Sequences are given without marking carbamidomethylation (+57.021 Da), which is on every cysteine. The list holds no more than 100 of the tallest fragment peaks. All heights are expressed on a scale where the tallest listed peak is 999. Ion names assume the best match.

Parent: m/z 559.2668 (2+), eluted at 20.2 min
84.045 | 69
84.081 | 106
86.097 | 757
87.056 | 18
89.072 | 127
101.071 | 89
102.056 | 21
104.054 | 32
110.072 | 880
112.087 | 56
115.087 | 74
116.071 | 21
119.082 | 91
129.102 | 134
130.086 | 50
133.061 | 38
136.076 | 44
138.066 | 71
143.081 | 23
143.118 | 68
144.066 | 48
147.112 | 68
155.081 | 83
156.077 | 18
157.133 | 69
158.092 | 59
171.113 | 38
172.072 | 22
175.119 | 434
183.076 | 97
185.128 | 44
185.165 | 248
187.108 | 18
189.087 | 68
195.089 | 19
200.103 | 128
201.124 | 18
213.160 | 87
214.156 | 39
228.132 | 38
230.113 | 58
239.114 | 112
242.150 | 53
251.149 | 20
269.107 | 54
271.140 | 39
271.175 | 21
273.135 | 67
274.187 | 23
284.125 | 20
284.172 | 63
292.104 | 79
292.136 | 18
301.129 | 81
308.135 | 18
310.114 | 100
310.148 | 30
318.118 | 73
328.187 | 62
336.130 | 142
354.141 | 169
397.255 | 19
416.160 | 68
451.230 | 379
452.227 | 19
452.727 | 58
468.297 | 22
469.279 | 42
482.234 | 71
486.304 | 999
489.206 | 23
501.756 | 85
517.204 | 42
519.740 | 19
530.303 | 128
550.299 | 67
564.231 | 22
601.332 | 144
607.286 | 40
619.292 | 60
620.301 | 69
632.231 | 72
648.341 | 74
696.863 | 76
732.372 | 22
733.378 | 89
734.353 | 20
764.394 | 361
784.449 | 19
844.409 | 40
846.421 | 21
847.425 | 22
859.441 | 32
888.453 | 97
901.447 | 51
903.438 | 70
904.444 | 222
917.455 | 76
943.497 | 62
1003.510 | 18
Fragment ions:
175.119	y_1
486.304	y_4
601.332	y_5
764.394	y_6
901.447	y_7
451.230	y_7²⁺
501.756	y_8²⁺
354.141	b_3
517.204	b_4
632.231	b_5
158.092	y_1-NH3
271.175	y_2-NH3
468.297	y_4-H2O
469.279	y_4-NH3
336.130	b_3-H2O
189.087	a_2
489.206	a_4
239.114	int(TH)
273.135	int(HY-CO)
301.129	int(HY)
416.160	int(HYD)
86.097	imm(L/I)
110.072	imm(H)
112.087	imm(R-NH3)
136.076	imm(Y)
Putative peptide: DTHYDPTLR (99%)
Modifications: none | Chemical formula: C48H72N14O17 | Calculated monoisotopic mass: 1116.5200 Da | Cleavages seen: 6 of 8 | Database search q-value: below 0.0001 | Measured neutral mass: 1116.519 Da

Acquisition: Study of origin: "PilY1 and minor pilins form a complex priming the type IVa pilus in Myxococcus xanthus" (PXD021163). Organism: Myxococcus xanthus DK 1622. Conditions of this sample: strain: DK1622 derivative. Cleavage enzyme: trypsin. Instrument | Q Exactive.